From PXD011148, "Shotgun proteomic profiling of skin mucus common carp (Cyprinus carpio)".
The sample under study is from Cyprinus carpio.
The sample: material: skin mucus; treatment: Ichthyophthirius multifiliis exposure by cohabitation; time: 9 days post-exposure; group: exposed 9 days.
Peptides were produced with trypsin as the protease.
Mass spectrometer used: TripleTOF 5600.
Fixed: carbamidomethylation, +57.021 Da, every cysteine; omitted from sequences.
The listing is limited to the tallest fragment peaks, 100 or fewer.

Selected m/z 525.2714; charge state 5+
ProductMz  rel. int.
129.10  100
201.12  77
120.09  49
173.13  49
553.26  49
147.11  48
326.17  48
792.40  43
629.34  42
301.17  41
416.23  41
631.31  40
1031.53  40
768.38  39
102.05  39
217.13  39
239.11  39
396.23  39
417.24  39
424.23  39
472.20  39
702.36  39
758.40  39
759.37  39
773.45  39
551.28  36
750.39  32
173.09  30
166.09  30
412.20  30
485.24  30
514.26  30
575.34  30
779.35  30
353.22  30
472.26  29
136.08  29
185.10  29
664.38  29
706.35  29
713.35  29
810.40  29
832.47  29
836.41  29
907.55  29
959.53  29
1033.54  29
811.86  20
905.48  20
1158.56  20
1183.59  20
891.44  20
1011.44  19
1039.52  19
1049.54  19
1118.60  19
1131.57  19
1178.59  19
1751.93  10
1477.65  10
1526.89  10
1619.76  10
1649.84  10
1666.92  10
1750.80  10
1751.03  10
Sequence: LTEKETTSLDLNEVEKYHMTLK
Match confidence: 90%
Close rivals: none in contention
Molecular formula: C114H188N28O40S | Theoretical neutral mass: 2621.3258 Da | Precursor mass error: -2.0 ppm | Cleavages seen: 7 of 21 | Measured neutral mass: 2621.321 Da | Order taken from the database: L1-E5, T7-L9, D10-V14, E15-K16, H18-L21
What each peak is: {"102.05": "imm. E", "129.10": "y1-H2O+", "136.08": "imm. Y", "147.11": "y1+", "301.17": "b5++", "326.17": "b3-H2O+", "629.34": "y5+", "702.36": "b6+", "792.40": "y6+", "810.40": "y13++", "1031.53": "y8-H2O+", "1049.54": "y8+", "1131.57": "y9-NH3+"}